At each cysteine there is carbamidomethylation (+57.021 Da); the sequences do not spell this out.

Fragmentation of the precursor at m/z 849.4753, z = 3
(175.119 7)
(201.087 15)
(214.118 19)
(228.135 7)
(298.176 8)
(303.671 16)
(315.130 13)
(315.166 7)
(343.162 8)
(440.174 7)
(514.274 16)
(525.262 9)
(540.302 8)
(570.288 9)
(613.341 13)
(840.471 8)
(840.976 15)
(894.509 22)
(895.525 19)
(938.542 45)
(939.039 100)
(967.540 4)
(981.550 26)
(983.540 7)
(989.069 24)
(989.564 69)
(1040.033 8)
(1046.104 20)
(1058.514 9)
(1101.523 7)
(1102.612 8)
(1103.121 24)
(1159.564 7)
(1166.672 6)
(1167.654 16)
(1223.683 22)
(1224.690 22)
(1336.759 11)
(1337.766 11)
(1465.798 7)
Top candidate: AAAENLTPVTLELGGKSPAIVGPNAR 99%
Elemental formula: C111H188N32O36; Cleavages seen: 14 of 25
Fragment annotation:
| m/z | ion |
|---|---|
| 175.12 | y1 |
| 214.12 | b3 |
| 228.14 | internal-LGG |
| 298.18 | internal-TPV |
| 315.13 | internal-AEN |
| 315.17 | a4 |
| 343.16 | b4 |
| 440.17 | b5-NH3 |
| 514.27 | y5 |
| 540.30 | internal-PVTLE |
| 570.29 | b6 |
| 613.34 | y6 |
| 840.47 | y17++ |
| 840.98 | y17++ M+1 |
| 894.51 | y9 |
| 938.54 | y19++ |
| 939.04 | y19++ M+1 |
| 967.54 | b20++ |
| 981.55 | y10 |
| 989.07 | y20++ |
| 1102.61 | y22++ |
| 1166.67 | y12 |
| 1223.68 | y13 |
| 1224.69 | y13 M+1 |
| 1336.76 | y14 |
| 1337.77 | y14 M+1 |
| 1465.80 | y15 |

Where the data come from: The sample derives from Burkholderia sp. H5.7(2011). The sample: strain: SRS-46; genome: SAMN08567954; material: cells; treatment: uranyl nitrate; dose: 1000 µM uranium; time: 1 day; medium: 4 M medium with 0.04% yeast extract. Digested with trypsin. For these measurements the instrument was Q Exactive.